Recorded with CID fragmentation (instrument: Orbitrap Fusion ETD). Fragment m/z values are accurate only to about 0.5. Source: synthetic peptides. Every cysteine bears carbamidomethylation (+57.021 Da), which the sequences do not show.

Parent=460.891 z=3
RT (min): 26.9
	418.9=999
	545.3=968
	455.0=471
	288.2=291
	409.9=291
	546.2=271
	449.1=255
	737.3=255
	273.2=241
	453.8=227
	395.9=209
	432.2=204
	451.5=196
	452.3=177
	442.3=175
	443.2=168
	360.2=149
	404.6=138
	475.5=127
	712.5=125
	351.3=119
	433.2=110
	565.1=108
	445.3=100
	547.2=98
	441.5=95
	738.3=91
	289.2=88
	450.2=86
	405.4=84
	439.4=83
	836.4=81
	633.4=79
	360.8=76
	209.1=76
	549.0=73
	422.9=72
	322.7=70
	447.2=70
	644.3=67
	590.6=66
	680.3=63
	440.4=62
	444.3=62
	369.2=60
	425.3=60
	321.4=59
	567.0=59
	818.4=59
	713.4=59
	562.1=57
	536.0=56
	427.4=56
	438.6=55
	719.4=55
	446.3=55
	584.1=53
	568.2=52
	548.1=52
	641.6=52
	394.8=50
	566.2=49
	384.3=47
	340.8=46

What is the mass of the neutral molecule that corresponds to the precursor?
The neutral mass is 1379.651 Da, from (m/z − 1.00728) × 3.

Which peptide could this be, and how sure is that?
HILDGGSGVIM(ox)EH
Conf.: high
Next best: none found

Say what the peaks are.
432.2 → y3
545.3 → y4
273.2 → y4 2+
644.3 → y5
351.3 → y6 2+
394.8 → y7 2+
680.3 → b7
340.8 → b7 2+
737.3 → b8
369.2 → b8 2+
836.4 → b9
418.9 → b9 2+
475.5 → b10 2+
549.0 → b11 2+
288.2 → b6-H2O 2+
719.4 → b8-H2O
360.2 → b8-H2O 2+
409.9 → b9-H2O 2+
455.0 → prec-H2O 3+
546.2 → y4 13C
738.3 → b8 13C

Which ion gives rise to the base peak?
That peak, m/z 418.9, is b9 2+: the first 9 residues (HILDGGSGV), charge 2+.